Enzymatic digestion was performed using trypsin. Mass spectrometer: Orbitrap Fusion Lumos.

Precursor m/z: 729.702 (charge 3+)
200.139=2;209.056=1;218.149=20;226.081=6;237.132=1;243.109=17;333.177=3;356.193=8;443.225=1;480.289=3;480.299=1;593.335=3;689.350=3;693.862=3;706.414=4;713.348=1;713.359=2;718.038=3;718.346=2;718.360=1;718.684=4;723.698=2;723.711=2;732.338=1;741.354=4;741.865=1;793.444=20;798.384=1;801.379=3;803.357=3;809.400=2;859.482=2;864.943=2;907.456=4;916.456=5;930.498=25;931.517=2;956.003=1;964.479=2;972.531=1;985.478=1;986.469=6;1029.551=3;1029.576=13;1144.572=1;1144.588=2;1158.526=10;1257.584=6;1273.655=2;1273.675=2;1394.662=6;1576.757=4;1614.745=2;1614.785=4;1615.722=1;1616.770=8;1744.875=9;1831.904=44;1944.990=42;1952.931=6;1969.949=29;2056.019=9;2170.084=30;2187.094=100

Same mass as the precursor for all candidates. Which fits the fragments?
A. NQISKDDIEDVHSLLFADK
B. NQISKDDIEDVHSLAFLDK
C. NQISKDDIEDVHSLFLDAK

Candidate C, NQISKDDIEDVHSLFLDAK.

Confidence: high, 99%
Assigned peaks:
200.139  y2-H2O
218.149  y2
226.081  b2-NH3
237.132  internal VH
243.109  b2
333.177  y3
356.193  b3
443.225  b4
593.335  y5
693.862  y12++
706.414  y6
723.698  prec-H2O+++
732.338  b13-H2O++
741.354  b13++
793.444  y7
801.379  b7
907.456  y16-H2O++
916.456  y16++
930.498  y8
964.479  y17-NH3++
985.478  b17++
1029.576  y9
1144.588  y10
1158.526  b10
1257.584  b11
1273.655  y11
1394.662  b12
1576.757  b14-H2O
1616.770  y14
1744.875  y15
1831.904  y16
1944.990  y17
1952.931  b17-NH3
1969.949  b17
2056.019  y18-NH3
2187.094  prec